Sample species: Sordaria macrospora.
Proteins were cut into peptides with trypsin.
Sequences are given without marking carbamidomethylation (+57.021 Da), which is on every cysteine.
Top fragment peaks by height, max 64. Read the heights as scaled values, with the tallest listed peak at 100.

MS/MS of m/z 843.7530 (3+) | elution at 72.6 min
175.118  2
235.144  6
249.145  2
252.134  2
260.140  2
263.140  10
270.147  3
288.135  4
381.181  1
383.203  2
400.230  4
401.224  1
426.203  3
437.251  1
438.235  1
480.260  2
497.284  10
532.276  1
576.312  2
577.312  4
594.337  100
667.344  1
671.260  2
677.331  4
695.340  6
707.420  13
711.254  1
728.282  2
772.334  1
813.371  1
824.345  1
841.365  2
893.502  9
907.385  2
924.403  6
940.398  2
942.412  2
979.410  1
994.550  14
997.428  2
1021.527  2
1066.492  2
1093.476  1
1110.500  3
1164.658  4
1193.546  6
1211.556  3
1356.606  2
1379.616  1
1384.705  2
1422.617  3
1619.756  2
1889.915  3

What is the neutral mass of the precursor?
Neutral mass: 2528.237 Da; formula: (m/z − 1.00728) × 3.

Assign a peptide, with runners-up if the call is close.
#1 VYYPATPDTNNEGITWLPPPQR | 99%

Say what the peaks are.
- y1, 175.118
- a2, 235.144
- y4²⁺, 249.145
- internal PAT-H2O, 252.134
- internal TW-CO, 260.140
- b2, 263.140
- internal PAT, 270.147
- internal TW, 288.135
- y3-NH3, 383.203
- y3, 400.230
- b3, 426.203
- y4-NH3, 480.260
- y4, 497.284
- y5-NH3, 577.312
- y5, 594.337
- a6, 667.344
- internal PDTNNE, 671.260
- b6-H2O, 677.331
- b6, 695.340
- y6, 707.420
- y7, 893.502
- y8, 994.550
- y10, 1164.658
- b13, 1422.617

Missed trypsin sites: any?
No missed sites.

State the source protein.
Putative phospholipase (SMACR_07063, A0A8S8ZTS7), residues 55 to 76.